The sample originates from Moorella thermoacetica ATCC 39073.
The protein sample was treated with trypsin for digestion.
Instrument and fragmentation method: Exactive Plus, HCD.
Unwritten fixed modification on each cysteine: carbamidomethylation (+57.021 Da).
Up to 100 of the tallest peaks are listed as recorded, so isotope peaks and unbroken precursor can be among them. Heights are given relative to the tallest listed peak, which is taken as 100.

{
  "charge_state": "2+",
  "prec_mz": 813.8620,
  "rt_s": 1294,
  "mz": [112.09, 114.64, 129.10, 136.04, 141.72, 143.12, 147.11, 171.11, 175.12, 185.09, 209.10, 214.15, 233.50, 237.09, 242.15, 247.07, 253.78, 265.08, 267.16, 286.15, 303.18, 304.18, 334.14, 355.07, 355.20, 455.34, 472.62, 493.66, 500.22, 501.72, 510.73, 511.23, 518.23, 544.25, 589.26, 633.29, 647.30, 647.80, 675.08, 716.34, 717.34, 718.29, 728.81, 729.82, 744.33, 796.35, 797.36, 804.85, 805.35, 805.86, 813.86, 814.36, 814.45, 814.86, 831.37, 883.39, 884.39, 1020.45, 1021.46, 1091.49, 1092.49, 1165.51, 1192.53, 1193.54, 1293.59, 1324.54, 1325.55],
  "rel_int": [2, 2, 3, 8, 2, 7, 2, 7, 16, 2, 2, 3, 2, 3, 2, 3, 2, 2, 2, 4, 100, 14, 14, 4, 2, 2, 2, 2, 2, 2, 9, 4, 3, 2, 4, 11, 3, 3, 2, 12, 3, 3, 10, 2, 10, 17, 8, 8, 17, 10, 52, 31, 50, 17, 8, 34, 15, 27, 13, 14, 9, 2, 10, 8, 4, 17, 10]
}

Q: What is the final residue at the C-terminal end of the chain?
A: Arginine, symbol R.

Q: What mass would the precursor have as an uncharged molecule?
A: Neutral mass: 1625.709 Da; formula: (m/z − 1.00728) × 2.

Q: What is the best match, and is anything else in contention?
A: {"GLM[Dioxidation]TTAHSYTNDQR": "90%"}

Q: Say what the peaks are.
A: R-NH3 immonium (112.09) | a2+ (143.12) | b2+ (171.11) | y1+ (175.12) | internal AH (209.10) | internal M[Dioxidation]T-CO (237.09) | internal M[Dioxidation]T-H2O (247.07) | internal M[Dioxidation]T (265.08) | y2-NH3+ (286.15) | y2+ (303.18) | y2+ 13C (304.18) | b3+ (334.14) | y8-H2O++ (501.72) | y8++ (510.73) | y8++ 13C (511.23) | b5-H2O+ (518.23) | b6-H2O+ (589.26) | y5+ (633.29) | y11++ (647.30) | y11++ 13C (647.80) | a7+ (716.34) | a7+ 13C (717.34) | b13-NH3++ (718.29) | y12++ (728.81) | b7+ (744.33) | y6+ (796.35) | parent-H2O++ (804.85) | parent-NH3++ (805.35) | parent-NH3++ 13C (805.86) | parent++ (813.86) | parent++ 13C (814.36) | parent++ 13C2 (814.86) | b8+ (831.37) | y7+ (883.39) | y7+ 13C (884.39) | y8+ (1020.45) | y8+ 13C (1021.46) | y9+ (1091.49) | y9+ 13C (1092.49) | y10+ (1192.53) | y10+ 13C (1193.54) | y11+ (1293.59) | b12+ (1324.54) | b12+ 13C (1325.55)